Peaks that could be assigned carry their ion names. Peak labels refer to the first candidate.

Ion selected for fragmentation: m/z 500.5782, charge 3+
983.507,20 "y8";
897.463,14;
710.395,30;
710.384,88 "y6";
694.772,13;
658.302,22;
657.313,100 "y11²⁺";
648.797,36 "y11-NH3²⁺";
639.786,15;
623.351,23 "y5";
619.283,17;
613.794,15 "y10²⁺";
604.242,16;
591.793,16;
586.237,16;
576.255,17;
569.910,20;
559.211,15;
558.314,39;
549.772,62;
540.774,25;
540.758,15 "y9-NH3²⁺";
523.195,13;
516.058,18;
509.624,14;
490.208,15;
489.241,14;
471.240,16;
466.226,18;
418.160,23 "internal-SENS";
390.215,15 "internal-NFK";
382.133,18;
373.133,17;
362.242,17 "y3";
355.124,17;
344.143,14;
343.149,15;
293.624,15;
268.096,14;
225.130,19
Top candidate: SVSENSWSNFKSK
Estimated confidence: near certain, 99%
Mods: none
Intensity explained: 38%
Source protein: Seminal vesicle secretory protein 5 (Svs5, P30933)

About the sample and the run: The sample is from Mus musculus. Conditions of this sample: material: muscle; extract: endogenous peptide extract. These are peptides measured without any protease digest. Analysis was carried out on timsTOF HT.